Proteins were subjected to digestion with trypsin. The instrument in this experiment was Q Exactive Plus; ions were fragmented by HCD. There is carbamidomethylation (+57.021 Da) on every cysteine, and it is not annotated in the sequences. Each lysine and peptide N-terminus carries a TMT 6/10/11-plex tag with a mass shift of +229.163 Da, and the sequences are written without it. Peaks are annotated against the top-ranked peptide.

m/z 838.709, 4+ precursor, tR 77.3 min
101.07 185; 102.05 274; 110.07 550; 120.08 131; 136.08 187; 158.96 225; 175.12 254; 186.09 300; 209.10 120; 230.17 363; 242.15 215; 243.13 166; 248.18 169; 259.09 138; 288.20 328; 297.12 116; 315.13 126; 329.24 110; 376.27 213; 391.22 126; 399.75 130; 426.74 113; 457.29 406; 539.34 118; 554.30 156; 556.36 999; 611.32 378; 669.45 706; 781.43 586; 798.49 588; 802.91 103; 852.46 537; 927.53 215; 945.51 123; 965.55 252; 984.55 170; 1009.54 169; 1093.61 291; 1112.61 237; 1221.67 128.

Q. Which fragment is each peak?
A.
175.12: y(1)
288.20: y(2)
554.30: y(4)
611.32: y(5)
781.43: y(7)
391.22: y(7)++
852.46: y(8)
426.74: y(8)++
965.55: y(9)
1093.61: y(11)
1221.67: y(12)
329.24: b(1)
457.29: b(3)
556.36: b(4)
669.45: b(5)
798.49: b(6)
927.53: b(7)
984.55: b(8)
1112.61: b(9)
945.51: b(16)++
1009.54: b(17)++
186.09: internal GQ
209.10: internal HA
242.15: internal QL
243.13: internal LE
259.09: internal EE
297.12: internal EGQ-H2O
315.13: internal EGQ
101.07: Q immonium
102.05: E immonium
110.07: H immonium
230.17: intact tag

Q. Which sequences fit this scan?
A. VGAVLEEGQLQNTLHAQLQGALAGLGHEIR - almost certain